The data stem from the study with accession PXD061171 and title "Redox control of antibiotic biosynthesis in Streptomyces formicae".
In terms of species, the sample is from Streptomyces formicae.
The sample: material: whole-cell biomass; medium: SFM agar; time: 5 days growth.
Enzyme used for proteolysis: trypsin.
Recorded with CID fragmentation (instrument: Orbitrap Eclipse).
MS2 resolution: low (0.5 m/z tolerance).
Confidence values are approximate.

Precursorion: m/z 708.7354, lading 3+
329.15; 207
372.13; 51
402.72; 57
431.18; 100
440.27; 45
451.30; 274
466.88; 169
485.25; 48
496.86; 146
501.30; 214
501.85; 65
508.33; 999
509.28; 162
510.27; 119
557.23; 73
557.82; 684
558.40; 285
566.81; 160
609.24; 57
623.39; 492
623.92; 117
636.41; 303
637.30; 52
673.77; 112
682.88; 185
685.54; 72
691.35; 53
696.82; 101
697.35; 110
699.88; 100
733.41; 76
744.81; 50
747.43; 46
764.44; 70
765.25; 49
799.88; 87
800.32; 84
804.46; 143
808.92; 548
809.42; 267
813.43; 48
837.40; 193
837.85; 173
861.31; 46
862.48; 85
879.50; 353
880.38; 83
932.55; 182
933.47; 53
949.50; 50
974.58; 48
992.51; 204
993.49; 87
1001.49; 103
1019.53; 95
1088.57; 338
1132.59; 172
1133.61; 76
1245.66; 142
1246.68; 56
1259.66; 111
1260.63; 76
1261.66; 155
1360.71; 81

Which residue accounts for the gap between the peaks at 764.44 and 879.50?
For a gap of 115.06, the match is aspartate (D), with residue mass 115.03.

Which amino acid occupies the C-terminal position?
K, that is, lysine.

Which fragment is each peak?
b6^2 (402.72), y5^2 (440.27), y1 (451.30), b8^2 (466.88), y6^2 (496.86), b9-18^2 (501.30), y2 (508.33), y2 M+1 (509.28), b10-18^2 (557.82), b10^2 (566.81), b11^2 (623.39), y3 (636.41), y3 M+1 (637.30), y11^2 (696.82), b5 (733.41), b13^2 (744.81), y4-17 (747.43), y4 (764.44), b14-18^2 (799.88), b6 (804.46), b14^2 (808.92), b15^2 (837.40), y5-17 (862.48), y5 (879.50), y5 M+1 (880.38), b8 (932.55), b8 M+1 (933.47), y6-18 (974.58), y6 (992.51), y6 M+1 (993.49), b9-18 (1001.49), b9 (1019.53), y7-17 (1088.57), b10 (1132.59), b10 M+1 (1133.61), b11 (1245.66), b12 (1360.71)

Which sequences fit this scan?
[TMTpro]-NGGSLAGASIIDQQGK[TMTpro]
Posterior probability: 99%

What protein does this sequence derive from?
Lipoprotein (KY5_5145, A0A291QFC6), residues 122 to 137.